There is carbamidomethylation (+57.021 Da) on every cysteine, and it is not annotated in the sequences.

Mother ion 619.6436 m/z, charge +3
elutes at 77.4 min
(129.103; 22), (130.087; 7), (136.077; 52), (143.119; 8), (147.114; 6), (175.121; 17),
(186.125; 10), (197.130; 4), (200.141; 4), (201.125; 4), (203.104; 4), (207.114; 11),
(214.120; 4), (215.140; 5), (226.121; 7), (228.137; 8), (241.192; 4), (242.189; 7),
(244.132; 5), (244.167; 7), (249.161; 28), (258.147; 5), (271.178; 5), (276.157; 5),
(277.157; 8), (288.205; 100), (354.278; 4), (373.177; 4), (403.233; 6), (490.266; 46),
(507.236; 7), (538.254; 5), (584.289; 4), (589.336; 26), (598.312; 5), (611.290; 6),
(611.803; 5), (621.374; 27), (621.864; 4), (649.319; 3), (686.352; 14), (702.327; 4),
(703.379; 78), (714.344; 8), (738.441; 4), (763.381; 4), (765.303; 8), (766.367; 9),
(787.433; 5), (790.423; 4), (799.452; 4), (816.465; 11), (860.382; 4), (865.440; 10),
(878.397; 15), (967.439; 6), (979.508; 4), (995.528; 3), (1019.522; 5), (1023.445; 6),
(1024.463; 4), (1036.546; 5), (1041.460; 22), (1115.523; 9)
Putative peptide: LYDKEGN(deam)GYINVSDLR
Certainty: good, 95%
Could also be: none
Modified residues: deamidation on N7
Chemical formula: C81H125N21O29
Calculated mass: 1855.8952 Da
Mass error: +7.4 ppm
Matched intensity: 66%
Bond coverage: 11 of 15
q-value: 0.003
Precursor neutral mass: 1855.909 Da
Order not shown by the fragments: L1-Y2, D3-E5, G6-N7
Fragment matches: 288.205 [y2+], 703.379 [y6+], 136.077 [imm Y], 490.266 [y4+], 249.161 [a2+], 589.336 [y5+], 1041.460 [b9+], 175.121 [y1+], 878.397 [b8+], 686.352 [y6-NH3+], 816.465 [y7+], 186.125 [int NV-CO], 228.137 [int IN], 277.157 [b2+], 1023.445 [b9-H2O+], 403.233 [y3+], 1036.546 [y9+], 258.147 [int KE], 1019.522 [y9-NH3+], 244.132 [int DK], 271.178 [y2-NH3+], 373.177 [int DKE], 860.382 [b8-H2O+], 214.120 [int NV], 200.141 [int IN-CO], 649.319 [b5+]

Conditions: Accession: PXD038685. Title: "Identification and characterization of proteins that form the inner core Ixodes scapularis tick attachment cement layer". Organisms in this study: Ixodes scapularis and Oryctolagus cuniculus. The study identifies proteins forming the inner core layer of Ixodes scapularis attachment cement, aiming to find targets whose disruption would prevent tick feeding. Cement was isolated by laser-capture microdissection from cryosections of rabbit skin biopsies at sites where adult female ticks had been attached for 6 h or 24 h, and proteins were identified by LC-MS/MS, with unfed tick mouthparts used for comparison. Conditions of this sample: extract: urea protein extract, trypsin digest. Protein digestion was performed with trypsin. Mass spectrometer used: Q Exactive HF.